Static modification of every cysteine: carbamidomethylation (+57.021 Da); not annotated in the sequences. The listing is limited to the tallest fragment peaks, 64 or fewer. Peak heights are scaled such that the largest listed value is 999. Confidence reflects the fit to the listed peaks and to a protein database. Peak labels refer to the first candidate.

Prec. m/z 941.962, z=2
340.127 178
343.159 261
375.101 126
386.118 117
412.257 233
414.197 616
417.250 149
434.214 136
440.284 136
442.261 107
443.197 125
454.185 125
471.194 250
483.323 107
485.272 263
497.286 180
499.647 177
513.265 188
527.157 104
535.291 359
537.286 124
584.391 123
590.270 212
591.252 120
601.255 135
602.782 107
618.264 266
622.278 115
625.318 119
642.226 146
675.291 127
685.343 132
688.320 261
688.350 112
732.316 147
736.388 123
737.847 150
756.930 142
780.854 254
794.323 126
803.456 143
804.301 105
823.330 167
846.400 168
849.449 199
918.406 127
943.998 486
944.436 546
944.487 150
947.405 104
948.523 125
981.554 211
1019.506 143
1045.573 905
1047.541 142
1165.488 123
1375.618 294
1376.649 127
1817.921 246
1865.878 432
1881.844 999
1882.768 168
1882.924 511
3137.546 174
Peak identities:
340.127  b_3-17
443.197  a_4
471.194  b_4
535.291  y_5
590.270  a_5
618.264  b_5
675.291  b_6
849.449  y_8
948.523  y_9
1045.573  y_10
1882.924  precursor
Peptide: NNQNFGYPVNSIAVM(ox)AK [good, 90%]
PTMs: oxidation on M15
Intensity explained: 24%
Cleavages seen: 7 of 16
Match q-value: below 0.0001
Protein match: ABC1 family protein C10F6.14c (SPAC10F6.14c, O42653)

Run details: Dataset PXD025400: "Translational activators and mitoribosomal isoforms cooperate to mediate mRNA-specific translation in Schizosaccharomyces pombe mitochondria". Species: Schizosaccharomyces pombe 927. Experimental condition: material: mitochondria; extract: anti-cMyc immunoprecipitate. Digested with trypsin. The mass spectrometer used for acquisition was timsTOF Pro.